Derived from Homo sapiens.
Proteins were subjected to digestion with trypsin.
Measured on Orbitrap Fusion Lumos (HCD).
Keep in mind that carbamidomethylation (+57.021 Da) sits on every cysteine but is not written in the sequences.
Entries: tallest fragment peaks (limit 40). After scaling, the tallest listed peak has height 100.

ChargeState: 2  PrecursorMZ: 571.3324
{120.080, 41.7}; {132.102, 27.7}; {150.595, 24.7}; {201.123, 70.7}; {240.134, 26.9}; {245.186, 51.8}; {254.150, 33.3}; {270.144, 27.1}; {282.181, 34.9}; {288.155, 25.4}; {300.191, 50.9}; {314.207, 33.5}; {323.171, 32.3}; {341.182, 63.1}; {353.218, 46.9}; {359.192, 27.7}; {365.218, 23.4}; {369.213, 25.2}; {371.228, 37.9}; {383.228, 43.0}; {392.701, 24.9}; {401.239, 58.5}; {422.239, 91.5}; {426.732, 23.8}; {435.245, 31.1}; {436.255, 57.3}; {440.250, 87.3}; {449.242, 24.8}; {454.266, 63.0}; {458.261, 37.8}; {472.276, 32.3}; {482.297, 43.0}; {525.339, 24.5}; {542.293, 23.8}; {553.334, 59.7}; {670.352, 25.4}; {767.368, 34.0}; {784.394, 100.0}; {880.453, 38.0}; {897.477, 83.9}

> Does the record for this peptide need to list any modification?
No, there is none to report.

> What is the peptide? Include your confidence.
DKNALQNIIL
Reliability: 0.99

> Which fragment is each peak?
| m/z | ion |
|---|---|
| 132.102 | y1 |
| 245.186 | y2 |
| 542.293 | b5 |
| 670.352 | b6 |
| 784.394 | b7 |
| 392.701 | b7^2 |
| 897.477 | b8 |
| 449.242 | b8^2 |
| 767.368 | b7-17 |
| 880.453 | b8-17 |

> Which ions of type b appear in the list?
b5, b6, b7 and b8.

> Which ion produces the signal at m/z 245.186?
At m/z 245.186 the ion is y2, which denotes the last 2 residues (IL), charge 1+.

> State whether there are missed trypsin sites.
Yes: after K2 (1 in all).